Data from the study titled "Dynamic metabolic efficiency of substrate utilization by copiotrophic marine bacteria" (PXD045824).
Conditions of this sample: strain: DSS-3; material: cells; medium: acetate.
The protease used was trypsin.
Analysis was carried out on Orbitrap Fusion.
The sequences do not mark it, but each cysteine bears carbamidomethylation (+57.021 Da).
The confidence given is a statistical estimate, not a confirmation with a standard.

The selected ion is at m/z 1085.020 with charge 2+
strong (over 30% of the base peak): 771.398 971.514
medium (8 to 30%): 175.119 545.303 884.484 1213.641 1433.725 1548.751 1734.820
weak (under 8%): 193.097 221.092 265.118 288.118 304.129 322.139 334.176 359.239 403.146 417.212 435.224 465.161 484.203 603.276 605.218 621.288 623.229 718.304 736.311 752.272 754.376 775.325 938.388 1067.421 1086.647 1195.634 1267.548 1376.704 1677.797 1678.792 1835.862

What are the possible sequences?
LGYTGEDGYEISIPEGEAIR 99%

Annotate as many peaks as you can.
771.40 y7
971.51 y9
1213.64 y11
1433.73 y13
1548.75 y14
545.30 y5
884.48 y8
1734.82 y16
175.12 y1
359.24 y3
1376.70 y12
403.15 internal TGED
754.38 y7-NH3
322.14 internal GYT
1678.79 y15 isotope
265.12 internal YT
334.18 b3
736.31 b7
1677.80 y15
435.22 b4
1067.42 b10-H2O
288.12 internal TGE
938.39 b9-H2O
775.33 b8-H2O
465.16 internal EDGY
1267.55 b12-H2O
718.30 b7-H2O
304.13 internal GYT-H2O
621.29 b6
603.28 b6-H2O
1835.86 y17
484.20 internal PEGEA
1195.63 y11-H2O
221.09 internal GY
417.21 b4-H2O
193.10 internal GY-CO

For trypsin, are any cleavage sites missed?
It has none.